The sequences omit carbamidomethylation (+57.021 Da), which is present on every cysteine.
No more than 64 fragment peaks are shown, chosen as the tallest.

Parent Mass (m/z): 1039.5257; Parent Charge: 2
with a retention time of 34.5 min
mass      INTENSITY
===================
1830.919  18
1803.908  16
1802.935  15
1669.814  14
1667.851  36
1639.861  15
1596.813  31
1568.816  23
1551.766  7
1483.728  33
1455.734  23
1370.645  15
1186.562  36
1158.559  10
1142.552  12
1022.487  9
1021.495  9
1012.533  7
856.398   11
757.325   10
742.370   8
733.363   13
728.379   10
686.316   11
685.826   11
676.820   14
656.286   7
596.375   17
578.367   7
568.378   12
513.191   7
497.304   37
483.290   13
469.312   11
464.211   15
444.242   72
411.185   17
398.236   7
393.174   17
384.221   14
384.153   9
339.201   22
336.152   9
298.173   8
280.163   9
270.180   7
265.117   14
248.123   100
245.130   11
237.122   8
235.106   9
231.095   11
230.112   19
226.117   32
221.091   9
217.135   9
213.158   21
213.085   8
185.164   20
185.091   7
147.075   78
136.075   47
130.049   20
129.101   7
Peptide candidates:
1) VLENAEGDRTTPSIIAYTQ	firm
Elemental formula: C89H144N24O33
Calculated monoisotopic mass: 2077.0328 Da
Error: +2.0 ppm
Matched intensity: 61%
Termini: one end was not made by the enzyme
Order not fixed by the main ion series: V1-L2, E3-A5, E6-T11, P12-S13
Fragment annotation: 130.049 = y_1-NH3; 136.075 = imm Y; 147.075 = y_1; 185.091 = internal-PS; 185.164 = a_2; 213.158 = b_2; 230.112 = y_2-H2O; 231.095 = y_2-NH3; 235.106 = internal-AY; 237.122 = internal-YT-CO; 248.123 = y_2; 265.117 = internal-YT; 280.163 = internal-PSI-H2O; 298.173 = internal-PSI; 336.152 = internal-AYT; 393.174 = y_3-H2O; 411.185 = y_3; 464.211 = y_4-H2O; 676.820 = b_13-H2O++; 685.826 = b_13++; 733.363 = b_14-H2O++; 742.370 = b_14++; 1186.562 = b_11; 1370.645 = b_13; 1455.734 = a_14; 1483.728 = b_14; 1551.766 = y_14; 1568.816 = a_15; 1596.813 = b_15; 1639.861 = a_16; 1667.851 = b_16; 1830.919 = b_17

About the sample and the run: The sample: organism: human gut metagenome; material: feces (ex vivo cultured gut microbiota). Peptides were produced with trypsin as the protease. Fragment spectra were generated by HCD and measured on Orbitrap Exploris 480.